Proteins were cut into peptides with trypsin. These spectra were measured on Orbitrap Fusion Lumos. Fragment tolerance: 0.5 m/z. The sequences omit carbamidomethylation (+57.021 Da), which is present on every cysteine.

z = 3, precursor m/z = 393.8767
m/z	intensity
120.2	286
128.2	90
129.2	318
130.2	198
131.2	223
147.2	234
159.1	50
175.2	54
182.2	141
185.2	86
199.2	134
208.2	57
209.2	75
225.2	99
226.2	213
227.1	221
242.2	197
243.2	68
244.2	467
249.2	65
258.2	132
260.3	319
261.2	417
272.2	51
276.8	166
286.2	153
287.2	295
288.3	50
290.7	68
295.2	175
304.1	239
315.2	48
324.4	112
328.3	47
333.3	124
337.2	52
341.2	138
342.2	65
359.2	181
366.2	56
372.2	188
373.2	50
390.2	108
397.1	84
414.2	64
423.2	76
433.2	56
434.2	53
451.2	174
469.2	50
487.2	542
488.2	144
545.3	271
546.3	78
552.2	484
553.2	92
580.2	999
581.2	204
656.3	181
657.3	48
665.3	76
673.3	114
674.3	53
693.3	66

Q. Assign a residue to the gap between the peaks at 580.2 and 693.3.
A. The difference is 113.1, which corresponds to leucine or isoleucine (L/I), residue mass 113.1.

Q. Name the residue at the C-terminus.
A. K, that is, lysine.

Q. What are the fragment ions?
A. 580.2 is b4; 487.2 is y4; 244.2 is y4++; 261.2 is y2; 304.1 is b2; 147.2 is y1; 131.2 is y2++; 226.2 is b3++; 581.2 is b4 isotope; 372.2 is y3-H2O; 451.2 is b3; 488.2 is y4 isotope; 390.2 is y3; 423.2 is a3; 290.7 is b4++; 693.3 is b5; 433.2 is b3-H2O; 469.2 is y4-H2O

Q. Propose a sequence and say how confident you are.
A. FRFELPENK
Certainty: 0.99

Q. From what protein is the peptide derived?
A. Uncharacterized protein (SPN3US_0080, G5DEH3), residues 17 to 25.

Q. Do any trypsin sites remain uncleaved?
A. The chain stayed uncut after R2, which makes 1.

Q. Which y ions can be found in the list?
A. y1, y2, y3 and y4.

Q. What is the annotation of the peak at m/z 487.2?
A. m/z 487.2 = y4; the last 4 residues (PENK), charge 1+.